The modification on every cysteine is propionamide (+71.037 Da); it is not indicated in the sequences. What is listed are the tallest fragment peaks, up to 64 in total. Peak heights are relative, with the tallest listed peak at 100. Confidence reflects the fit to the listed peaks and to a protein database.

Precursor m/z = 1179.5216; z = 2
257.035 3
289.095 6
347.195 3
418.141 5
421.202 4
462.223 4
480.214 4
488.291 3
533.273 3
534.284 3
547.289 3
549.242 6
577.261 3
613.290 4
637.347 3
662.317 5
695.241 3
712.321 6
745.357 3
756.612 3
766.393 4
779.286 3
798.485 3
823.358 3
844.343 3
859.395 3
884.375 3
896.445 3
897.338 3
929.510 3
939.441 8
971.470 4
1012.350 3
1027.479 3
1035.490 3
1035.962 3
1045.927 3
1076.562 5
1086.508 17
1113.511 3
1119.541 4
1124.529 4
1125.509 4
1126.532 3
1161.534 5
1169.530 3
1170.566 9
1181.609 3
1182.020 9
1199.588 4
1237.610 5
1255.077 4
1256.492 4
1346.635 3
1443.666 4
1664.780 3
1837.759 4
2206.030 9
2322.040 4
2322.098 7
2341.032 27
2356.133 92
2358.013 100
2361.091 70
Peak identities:
- y4, 462.223
- y5, 549.242
- y6, 712.321
- y8, 939.441
- y9, 1086.508
- y10, 1199.588
- y17++, 1035.490
- b2, 289.095
- b3, 418.141
- b5, 695.241
- b7, 897.338
- b8, 1012.350
- y12-H2O, 1443.666
- parent, 2358.013
Call: CNENYTTDFIFNLYSEEGK 90%
Molecular formula: C104H148N24O37S
Monoisotopic mass: 2357.0158 Da
Precursor mass error: +5.4 ppm
Intensity explained: 32%
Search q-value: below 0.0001
Source protein: ATP-dependent 6-phosphofructokinase, muscle type (PFKM, P08237)
Residues: 631-649
Neutral mass: 2357.029 Da

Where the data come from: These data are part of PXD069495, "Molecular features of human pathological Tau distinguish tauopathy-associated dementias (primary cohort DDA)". The analysed material came from Homo sapiens. Sample details: material: cerebral cortex; clinical group: Alzheimer disease; extract: sarkosyl-insoluble fraction. Digested with trypsin. Instrument of acquisition: timsTOF Pro.